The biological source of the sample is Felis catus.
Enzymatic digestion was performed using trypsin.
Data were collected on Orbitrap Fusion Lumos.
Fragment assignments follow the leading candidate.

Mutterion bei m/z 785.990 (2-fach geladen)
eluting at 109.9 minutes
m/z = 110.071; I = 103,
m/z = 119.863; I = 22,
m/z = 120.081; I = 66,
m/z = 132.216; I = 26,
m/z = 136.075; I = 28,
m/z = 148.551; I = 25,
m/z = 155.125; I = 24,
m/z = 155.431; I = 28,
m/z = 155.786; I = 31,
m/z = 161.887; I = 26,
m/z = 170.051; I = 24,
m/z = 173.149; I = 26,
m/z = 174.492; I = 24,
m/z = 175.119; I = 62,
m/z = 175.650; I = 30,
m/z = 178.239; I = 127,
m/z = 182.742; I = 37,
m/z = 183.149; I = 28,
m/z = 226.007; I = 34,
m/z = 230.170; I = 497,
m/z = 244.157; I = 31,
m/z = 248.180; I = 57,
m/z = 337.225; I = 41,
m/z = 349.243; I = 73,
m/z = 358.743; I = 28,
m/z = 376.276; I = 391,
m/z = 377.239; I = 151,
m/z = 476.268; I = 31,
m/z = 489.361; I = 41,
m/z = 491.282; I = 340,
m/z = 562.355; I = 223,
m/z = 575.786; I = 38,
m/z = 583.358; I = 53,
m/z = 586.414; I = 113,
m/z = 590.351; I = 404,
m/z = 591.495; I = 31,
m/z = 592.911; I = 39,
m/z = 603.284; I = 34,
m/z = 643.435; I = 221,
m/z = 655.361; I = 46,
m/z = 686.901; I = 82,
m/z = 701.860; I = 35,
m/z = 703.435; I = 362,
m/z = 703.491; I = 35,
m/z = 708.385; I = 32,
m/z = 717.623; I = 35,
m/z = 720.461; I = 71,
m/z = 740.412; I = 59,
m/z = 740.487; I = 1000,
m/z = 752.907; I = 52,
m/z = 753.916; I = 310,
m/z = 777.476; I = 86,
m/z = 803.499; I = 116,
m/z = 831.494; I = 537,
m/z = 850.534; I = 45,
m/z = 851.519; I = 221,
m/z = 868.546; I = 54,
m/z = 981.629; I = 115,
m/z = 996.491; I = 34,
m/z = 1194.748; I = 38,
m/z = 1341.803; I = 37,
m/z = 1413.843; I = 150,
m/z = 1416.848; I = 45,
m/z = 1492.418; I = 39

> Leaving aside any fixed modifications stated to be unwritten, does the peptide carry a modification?
Yes; a TMT 6/10/11-plex tag on the N-terminus and a TMT 6/10/11-plex tag on K10.

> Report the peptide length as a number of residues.
Peptide length = 10 residues.

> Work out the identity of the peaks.
376.28: y1 | 489.36: y2 | 586.41: y3 | 643.44: y4 | 740.49: y5 | 868.55: y6 | 981.63: y7 | 1194.75: y9 | 377.24: b1 | 491.28: b2 | 590.35: b3 | 703.44: b4 | 831.49: b5 | 851.52: y6-NH3 | 349.24: a1 | 562.36: a3 | 803.50: a5 | 777.48: precursor-NH3(2+) | 120.08: Imm-F | 230.17: cleaved tag

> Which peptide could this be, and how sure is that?
(+229.16)-FNVIQPGPIK(+229.16) (confidence 0.99)

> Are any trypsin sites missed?
None present.

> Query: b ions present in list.
b1, b2, b3, b4 and b5.